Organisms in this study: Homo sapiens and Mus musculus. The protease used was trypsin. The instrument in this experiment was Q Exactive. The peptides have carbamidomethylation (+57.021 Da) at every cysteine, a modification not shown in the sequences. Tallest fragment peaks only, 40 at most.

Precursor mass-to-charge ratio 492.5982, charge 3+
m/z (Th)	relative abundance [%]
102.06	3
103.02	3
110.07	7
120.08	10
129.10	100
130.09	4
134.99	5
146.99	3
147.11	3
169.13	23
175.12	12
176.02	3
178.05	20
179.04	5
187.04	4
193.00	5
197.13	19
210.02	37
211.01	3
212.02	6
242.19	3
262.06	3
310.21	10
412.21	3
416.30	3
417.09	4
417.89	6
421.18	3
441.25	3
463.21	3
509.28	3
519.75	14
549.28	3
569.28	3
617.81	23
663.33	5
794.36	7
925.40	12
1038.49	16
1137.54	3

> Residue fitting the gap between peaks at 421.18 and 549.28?
The two peaks differ by 128.10; this matches lysine (K), residue mass 128.09.

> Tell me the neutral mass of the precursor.
1474.773 Da; that is (m/z − 1.00728) times 3.

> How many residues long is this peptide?
Number of residues: 12.

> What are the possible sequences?
IKPVLMMNKMDR (90%)

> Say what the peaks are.
175.12 y1; 242.19 b2; 310.21 int. PVL; 412.21 y10^3; 421.18 y3; 441.25 int. PVLM; 463.21 y7^2; 519.75 y8^2; 549.28 y4; 569.28 y9^2; 617.81 y10^2; 663.33 y5; 794.36 y6; 925.40 y7; 1038.49 y8